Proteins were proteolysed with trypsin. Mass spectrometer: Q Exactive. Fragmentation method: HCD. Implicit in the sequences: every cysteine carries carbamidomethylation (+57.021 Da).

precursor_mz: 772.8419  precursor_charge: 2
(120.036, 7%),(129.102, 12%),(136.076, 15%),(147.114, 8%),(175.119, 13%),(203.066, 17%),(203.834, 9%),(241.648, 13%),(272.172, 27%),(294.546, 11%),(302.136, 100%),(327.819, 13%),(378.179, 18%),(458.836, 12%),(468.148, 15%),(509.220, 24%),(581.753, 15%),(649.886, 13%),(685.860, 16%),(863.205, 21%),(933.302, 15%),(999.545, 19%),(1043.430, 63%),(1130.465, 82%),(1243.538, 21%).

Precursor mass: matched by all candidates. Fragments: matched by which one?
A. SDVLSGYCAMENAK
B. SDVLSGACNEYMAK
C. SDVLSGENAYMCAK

Answer: C, SDVLSGENAYMCAK. How many b and y ions match? 6 for A, 6 for B and 8 for C.

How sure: high, 99%
Fragment ions: 129.10 (y1-H2O), 136.08 (imm(Y)), 147.11 (y1), 203.07 (b2), 302.14 (b3), 378.18 (y3), 509.22 (y4), 1043.43 (y9), 1130.47 (y10), 1243.54 (y11)